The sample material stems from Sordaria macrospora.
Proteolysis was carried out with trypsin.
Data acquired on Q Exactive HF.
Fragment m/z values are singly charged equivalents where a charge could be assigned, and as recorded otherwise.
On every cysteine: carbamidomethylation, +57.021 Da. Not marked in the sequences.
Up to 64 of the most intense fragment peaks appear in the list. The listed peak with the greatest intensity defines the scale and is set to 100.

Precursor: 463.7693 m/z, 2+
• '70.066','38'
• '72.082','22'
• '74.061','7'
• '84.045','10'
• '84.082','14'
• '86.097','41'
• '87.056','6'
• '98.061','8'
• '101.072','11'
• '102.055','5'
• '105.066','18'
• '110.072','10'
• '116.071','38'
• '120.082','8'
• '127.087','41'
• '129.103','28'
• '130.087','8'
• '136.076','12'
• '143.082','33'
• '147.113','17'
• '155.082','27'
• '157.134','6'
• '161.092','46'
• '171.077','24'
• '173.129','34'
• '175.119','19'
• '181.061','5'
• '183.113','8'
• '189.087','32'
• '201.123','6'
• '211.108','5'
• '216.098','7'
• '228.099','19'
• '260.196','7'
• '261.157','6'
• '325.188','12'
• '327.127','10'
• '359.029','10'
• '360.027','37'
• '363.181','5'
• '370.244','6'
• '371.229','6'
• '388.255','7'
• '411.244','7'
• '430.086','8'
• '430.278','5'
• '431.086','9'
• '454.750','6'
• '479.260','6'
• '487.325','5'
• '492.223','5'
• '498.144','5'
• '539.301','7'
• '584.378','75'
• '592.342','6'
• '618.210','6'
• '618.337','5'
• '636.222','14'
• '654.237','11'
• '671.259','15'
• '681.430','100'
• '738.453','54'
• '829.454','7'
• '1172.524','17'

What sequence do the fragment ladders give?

The precursor at m/z 463.7693, charge 2+, has a neutral mass of 925.524 Da.

y ladder from the C-terminus, baseline water + proton = 19.018:
y1 147.113: +128.095 = K
y2 260.196: +113.083 = L/I
y3 388.255: +128.059 = Q
y4 487.325: +99.070 = V
y5 584.378: +97.053 = P
y6 681.430: +97.052 = P
y7 738.453: +57.023 = G
Going from the last y ion to the whole peptide (MH+): 188.08 = possibly G + M, or S + T

Partial sequence: (188.08 Da)GPPVQLK. L stands for leucine or isoleucine, which have the same mass.

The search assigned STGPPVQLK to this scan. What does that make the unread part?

ST accounts for the 188.08 gap (calc. 188.080).
Total: 925.523 Da calculated, 925.524 Da from the precursor.

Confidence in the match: firm
Marked peaks: {"70.066": "imm. P", "72.082": "imm. V", "74.061": "imm. T", "84.045": "imm. Q-NH3", "84.082": "imm. K-NH3", "86.097": "imm. L/I", "101.072": "imm. Q", "127.087": "GP-CO internal", "129.103": "y1-H2O", "130.087": "y1-NH3", "147.113": "y1", "155.082": "GP internal", "161.092": "a2", "171.077": "b2-H2O", "189.087": "b2", "228.099": "b3-H2O", "260.196": "y2", "325.188": "PVQ internal", "370.244": "y3-H2O", "371.229": "y3-NH3", "388.255": "y3", "411.244": "y8-H2O++", "487.325": "y4", "584.378": "y5", "681.430": "y6", "738.453": "y7"}